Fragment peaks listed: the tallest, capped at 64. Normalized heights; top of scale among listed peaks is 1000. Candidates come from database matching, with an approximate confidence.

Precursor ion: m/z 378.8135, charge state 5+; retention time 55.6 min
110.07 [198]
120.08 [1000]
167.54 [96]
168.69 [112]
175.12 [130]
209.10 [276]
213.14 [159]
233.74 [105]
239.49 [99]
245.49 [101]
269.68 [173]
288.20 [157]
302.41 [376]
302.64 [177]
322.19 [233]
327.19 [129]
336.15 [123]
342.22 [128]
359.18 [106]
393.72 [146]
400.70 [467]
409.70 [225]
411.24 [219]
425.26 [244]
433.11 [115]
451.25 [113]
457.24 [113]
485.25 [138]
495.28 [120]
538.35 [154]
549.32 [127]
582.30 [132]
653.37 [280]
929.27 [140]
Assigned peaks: 110.07 is immonium H, 120.08 is immonium F, 175.12 is y1, 209.10 is b2, 213.14 is y3²⁺, 245.49 is b6³⁺, 269.68 is y4²⁺, 288.20 is y2, 322.19 is b3, 327.19 is y5²⁺, 411.24 is b7²⁺, 425.26 is y3, 451.25 is y7²⁺, 495.28 is b9²⁺, 538.35 is y4, 549.32 is b5, 653.37 is y5
Proposed sequence: AHLNIK[Carbamidomethyl]SPAFTDLHLR
Certainty: 85%
Molecular formula: C85H136N26O23
Calculated mass: 1889.0272 Da
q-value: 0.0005
Protein match: Apolipoprotein B-100 (APOB, P04114)
Protein positions: 3974-3989
Precursor neutral mass: 1889.031 Da
Order not shown by the fragments: A1-H2, N4-I5, P8-A9, F10-T11

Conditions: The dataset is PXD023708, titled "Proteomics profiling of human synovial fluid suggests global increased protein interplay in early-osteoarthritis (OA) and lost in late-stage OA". Species: Homo sapiens. enzyme=trypsin. Instrument used: Q Exactive HF-X. Fragmentation used: HCD.